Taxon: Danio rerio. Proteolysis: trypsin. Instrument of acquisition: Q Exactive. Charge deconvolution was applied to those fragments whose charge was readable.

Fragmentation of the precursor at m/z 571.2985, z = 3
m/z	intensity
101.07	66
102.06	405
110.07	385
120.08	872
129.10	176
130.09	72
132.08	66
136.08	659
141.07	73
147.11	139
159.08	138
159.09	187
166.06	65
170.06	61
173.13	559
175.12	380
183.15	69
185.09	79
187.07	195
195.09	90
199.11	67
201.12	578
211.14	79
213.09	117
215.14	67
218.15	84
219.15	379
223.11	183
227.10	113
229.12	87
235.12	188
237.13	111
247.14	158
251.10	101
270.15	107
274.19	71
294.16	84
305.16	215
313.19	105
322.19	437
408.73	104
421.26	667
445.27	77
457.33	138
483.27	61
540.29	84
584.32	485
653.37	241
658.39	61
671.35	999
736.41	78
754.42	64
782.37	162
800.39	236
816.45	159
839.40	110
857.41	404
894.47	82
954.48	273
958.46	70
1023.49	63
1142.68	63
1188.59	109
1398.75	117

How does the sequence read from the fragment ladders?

Taking the precursor at m/z 571.2985 with its charge of 3+, we get a neutral mass of 1710.874 Da.

y-ion ladder, read starting at the C-terminus, from H2O plus a proton (19.018):
y1 175.12: +156.10 = R
y2 322.19: +147.07 = F
y3 421.26: +99.07 = V
y4 584.32: +163.06 = Y
y5 671.35: +87.03 = S
y6 800.39: +129.04 = E
y7 857.41: +57.02 = G
y8 958.46: +101.05 = T
Step from the final y ion to the whole peptide (MH+): 753.42 = a gap of unknown composition

From the N-terminus, the b series, with one proton (1.007) as its origin:
b2 247.14: +246.13 = a gap (could be F + V, in either order)
b4 483.27: +236.13 = a gap (could be H + V, in either order)
b5 540.29: +57.02 = G
b6 653.37: +113.08 = L/I
b7 754.42: +101.05 = T

Putting the steps together: [246.13 Da][236.13 Da]GLTTGESYVFR. This is not a full sequence. Leu and Ile weigh the same, so both are written L.

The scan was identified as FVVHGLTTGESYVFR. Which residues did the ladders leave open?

FV weighs 246.137, for the gap of 246.13.
VH weighs 236.127, for the gap of 236.13.
The peptide's calculated mass is 1710.873 Da.

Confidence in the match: almost certain
Assigned peaks: 175.12 y1 | 322.19 y2 | 421.26 y3 | 584.32 y4 | 671.35 y5 | 800.39 y6 | 857.41 y7 | 958.46 y8 | 247.14 b2 | 483.27 b4 | 540.29 b5 | 653.37 b6 | 754.42 b7 | 305.16 y2-NH3 | 782.37 y6-H2O | 839.40 y7-H2O | 736.41 b7-H2O | 894.47 b9-H2O | 219.15 a2 | 141.07 internal TG-H2O | 159.08 internal TG | 187.07 internal GE | 195.09 internal HG | 215.14 internal LT | 223.11 internal SY-CO | 237.13 internal VH | 251.10 internal SY | 294.16 internal VHG | 102.06 imm. E | 110.07 imm. H | 120.08 imm. F | 136.08 imm. Y